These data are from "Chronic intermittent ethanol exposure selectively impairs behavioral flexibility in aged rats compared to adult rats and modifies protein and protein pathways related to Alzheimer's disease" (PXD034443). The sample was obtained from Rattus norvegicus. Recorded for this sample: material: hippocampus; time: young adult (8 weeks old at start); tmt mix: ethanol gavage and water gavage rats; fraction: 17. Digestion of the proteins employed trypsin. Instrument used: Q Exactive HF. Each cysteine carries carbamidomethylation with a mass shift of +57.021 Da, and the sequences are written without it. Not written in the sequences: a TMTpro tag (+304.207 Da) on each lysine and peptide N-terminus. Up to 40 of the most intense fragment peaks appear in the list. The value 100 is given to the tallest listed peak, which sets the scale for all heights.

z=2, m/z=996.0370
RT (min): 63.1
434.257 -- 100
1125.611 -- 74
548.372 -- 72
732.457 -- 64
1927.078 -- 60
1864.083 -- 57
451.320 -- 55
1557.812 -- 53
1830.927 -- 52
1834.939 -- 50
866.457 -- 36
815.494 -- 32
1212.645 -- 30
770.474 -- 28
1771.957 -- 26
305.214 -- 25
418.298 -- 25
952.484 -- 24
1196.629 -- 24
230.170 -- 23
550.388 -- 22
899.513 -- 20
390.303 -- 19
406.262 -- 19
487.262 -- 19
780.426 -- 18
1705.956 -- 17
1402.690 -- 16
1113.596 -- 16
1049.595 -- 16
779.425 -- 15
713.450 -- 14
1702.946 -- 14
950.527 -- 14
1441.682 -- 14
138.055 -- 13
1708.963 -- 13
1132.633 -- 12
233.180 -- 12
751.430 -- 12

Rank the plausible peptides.
EPTFSPEEGYVK, probability 0.99

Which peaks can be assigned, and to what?
451.320: y1+ +K, 550.388: y2+ +V, 713.450: y3+ +Y, 770.474: y4+ +G, 899.513: y5+ +E, 1125.611: y7+ +PE, 1212.645: y8+ +S, 1557.812: y11+ +PTF, 434.257: b1+ +E, 779.425: b4+ +PTF, 866.457: b5+ +S, 1441.682: b10+, 406.262: a1+, 751.430: a4+, 305.214: intact tag

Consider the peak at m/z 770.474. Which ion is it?
You are looking at y4+ at m/z 770.474, which corresponds to the last 4 residues (GYVK), charge 1+.

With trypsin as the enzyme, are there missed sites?
Zero missed sites.